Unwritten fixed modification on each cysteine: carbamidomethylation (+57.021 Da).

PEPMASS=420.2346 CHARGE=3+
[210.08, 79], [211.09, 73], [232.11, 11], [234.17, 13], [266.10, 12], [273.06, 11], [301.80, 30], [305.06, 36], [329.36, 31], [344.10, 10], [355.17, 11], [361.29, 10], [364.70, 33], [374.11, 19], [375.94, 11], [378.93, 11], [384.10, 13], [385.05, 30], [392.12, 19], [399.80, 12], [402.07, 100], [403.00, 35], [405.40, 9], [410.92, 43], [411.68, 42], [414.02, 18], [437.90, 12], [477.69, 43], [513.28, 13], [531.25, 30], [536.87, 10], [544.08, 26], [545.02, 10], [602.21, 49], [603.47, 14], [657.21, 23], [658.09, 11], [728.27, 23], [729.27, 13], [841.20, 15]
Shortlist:
1. DADELLAILASK (99%)
Mods: none
Elemental formula: C55H95N13O20
Bond coverage: 7 of 11
Species: Escherichia coli
Measured neutral mass: 1257.682 Da
Annotation:
[210.08, 79] = unassigned, [211.09, 73] = unassigned, [232.11, 11] = unassigned, [234.17, 13] = y2, [266.10, 12] = y5 2+, [273.06, 11] = unassigned, [301.80, 30] = y6 2+, [305.06, 36] = y3, [329.36, 31] = b6 2+, [344.10, 10] = unassigned, [355.17, 11] = unassigned, [361.29, 10] = unassigned, [364.70, 33] = b7 2+, [374.11, 19] = unassigned, [375.94, 11] = unassigned, [378.93, 11] = unassigned, [384.10, 13] = unassigned, [385.05, 30] = unassigned, [392.12, 19] = unassigned, [399.80, 12] = unassigned, [402.07, 100] = unassigned, [403.00, 35] = unassigned, [405.40, 9] = unassigned, [410.92, 43] = unassigned, [411.68, 42] = unassigned, [414.02, 18] = unassigned, [437.90, 12] = unassigned, [477.69, 43] = b9 2+, [513.28, 13] = b10 2+ or y5-H2O, [531.25, 30] = y5, [536.87, 10] = y10 2+, [544.08, 26] = b5, [545.02, 10] = b5 isotope, [602.21, 49] = y6, [603.47, 14] = unassigned, [657.21, 23] = b6, [658.09, 11] = b6 isotope, [728.27, 23] = b7, [729.27, 13] = b7 isotope, [841.20, 15] = b8

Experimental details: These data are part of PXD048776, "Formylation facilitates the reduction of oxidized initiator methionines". Species sampled: Escherichia coli. Sample conditions: method: C18 nanoLC, Orbitrap Fusion Lumos, positive mode, DDA CID. Proteins were digested with trypsin. Fragmentation by CID. The fragment scans are low resolution (about ±0.5 m/z).